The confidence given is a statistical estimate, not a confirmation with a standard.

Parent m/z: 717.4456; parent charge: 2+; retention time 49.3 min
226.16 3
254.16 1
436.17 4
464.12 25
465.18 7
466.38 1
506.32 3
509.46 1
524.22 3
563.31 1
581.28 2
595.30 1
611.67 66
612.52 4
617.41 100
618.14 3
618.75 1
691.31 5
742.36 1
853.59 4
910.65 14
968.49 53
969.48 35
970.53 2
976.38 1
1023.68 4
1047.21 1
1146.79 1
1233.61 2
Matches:
* TVPIIGQPVAAVLR	0.99
PTMs: none
Formula: C66H116N18O17
Share of listed intensity explained: 39%
Observed mass: 1432.877 Da
Termini: one end was not made by the enzyme
Fragment ions: y12^2 = 617.41 | y9 = 910.65 | b7-18 = 691.31 | y8 = 853.59 | y10 = 1023.68 | b5 = 524.22 | b5-18 = 506.32 | y12 = 1233.61 | b6 = 581.28 | b6-18 = 563.31

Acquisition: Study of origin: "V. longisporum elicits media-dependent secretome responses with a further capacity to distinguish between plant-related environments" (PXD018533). The analysed material came from Verticillium longisporum. Sample conditions: strain: Vl43; material: culture supernatant (exoproteome); medium: simulated xylem medium; time: 4 days in test medium after 4 days pre-culture. The enzyme used for digestion was trypsin. Spectra from LTQ Orbitrap Velos, fragmentation method CID. MS2 resolution: low (0.5 m/z tolerance).